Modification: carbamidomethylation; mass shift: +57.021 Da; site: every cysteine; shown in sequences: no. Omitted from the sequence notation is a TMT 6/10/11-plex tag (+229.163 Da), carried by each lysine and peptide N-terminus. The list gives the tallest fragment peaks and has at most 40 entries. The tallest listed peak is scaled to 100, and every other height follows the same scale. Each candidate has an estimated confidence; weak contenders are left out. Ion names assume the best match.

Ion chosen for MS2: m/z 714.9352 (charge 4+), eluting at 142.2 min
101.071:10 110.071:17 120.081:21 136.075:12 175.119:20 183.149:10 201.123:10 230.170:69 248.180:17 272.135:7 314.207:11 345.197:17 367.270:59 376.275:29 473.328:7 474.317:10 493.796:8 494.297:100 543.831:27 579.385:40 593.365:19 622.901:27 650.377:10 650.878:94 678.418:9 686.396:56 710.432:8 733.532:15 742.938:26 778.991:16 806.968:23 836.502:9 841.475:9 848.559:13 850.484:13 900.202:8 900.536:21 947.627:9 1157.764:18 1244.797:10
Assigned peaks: Q immonium (101.071), intact tag (230.170), b1 (345.197), y2^2 (367.270), y1 (376.275), y4^2 (474.317), b5^2 (494.297), b6^2 (543.831), y6^2 (579.385), b7^2 (593.365), y7^2 (622.901), b8^2 (650.878), y8-NH3^2 (678.418), b9^2 (686.396), precursor-H2O^4 (710.432), y2 (733.532), b10^2 (742.938), y10^2 (778.991), b11^2 (806.968), y11^2 (836.502), b12-H2O^2 (841.475), y3 (848.559), b12^2 (850.484), y4 (947.627), y6 (1157.764), y7 (1244.797)
Top candidate: DGLKDVVDALQSPLVDKK
Confidence: very strong
Mods: only the fixed ones
Error: -0.9 ppm
Matched intensity: 80%
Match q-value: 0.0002
From protein: Acyl-coenzyme A thioesterase 1 (Acot1, O55137)
Observed mass: 2855.712 Da

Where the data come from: Source organism: Mus musculus. Recorded for this sample: material: primary lung fibroblasts; tmt channels: control, hypoosmotic, hyperosmotic, low temperature, high temperature (duplicates) mixed in one run. Cleavage enzyme: trypsin. MS instrument: Q Exactive | fragmentation: HCD.